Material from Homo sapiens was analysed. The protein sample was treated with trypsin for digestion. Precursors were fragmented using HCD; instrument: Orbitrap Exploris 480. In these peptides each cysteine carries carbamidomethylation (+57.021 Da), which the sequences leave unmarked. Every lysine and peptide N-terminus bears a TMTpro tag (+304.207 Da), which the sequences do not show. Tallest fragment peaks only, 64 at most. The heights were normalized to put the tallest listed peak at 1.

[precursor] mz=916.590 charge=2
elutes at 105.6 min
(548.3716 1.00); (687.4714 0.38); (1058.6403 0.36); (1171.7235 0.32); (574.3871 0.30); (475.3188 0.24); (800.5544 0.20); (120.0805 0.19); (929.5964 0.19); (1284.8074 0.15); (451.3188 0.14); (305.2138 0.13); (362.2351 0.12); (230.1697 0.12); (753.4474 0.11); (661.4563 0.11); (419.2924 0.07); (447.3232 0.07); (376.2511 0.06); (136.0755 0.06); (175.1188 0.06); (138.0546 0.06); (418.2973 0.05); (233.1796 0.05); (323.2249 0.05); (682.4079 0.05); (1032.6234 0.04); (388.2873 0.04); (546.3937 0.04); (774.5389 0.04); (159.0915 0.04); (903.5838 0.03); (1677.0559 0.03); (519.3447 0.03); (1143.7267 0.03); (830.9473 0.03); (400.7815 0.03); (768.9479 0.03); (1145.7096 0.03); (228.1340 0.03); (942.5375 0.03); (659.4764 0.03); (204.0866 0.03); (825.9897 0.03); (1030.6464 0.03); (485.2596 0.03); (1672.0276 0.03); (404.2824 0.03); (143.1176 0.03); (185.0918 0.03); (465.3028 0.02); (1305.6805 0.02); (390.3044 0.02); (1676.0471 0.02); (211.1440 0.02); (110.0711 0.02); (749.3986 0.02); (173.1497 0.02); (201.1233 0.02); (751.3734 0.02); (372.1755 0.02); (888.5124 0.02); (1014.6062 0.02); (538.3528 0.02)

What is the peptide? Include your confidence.
GIVLLEELLPK, probability 99%

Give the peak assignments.
211.1440 -> int LP; 305.2138 -> cleaved tag; 362.2351 -> b(1); 372.1755 -> int LEE; 447.3232 -> a(2); 451.3188 -> y(1); 475.3188 -> b(2); 485.2596 -> int LLEE; 546.3937 -> a(3); 548.3716 -> y(2); 574.3871 -> b(3); 659.4764 -> a(4); 661.4563 -> y(3); 687.4714 -> b(4); 774.5389 -> y(4); 800.5544 -> b(5); 903.5838 -> y(5); 929.5964 -> b(6); 1014.6062 -> y(6)-H2O; 1030.6464 -> a(7); 1032.6234 -> y(6); 1058.6403 -> b(7); 1143.7267 -> a(8); 1145.7096 -> y(7); 1171.7235 -> b(8); 1284.8074 -> b(9)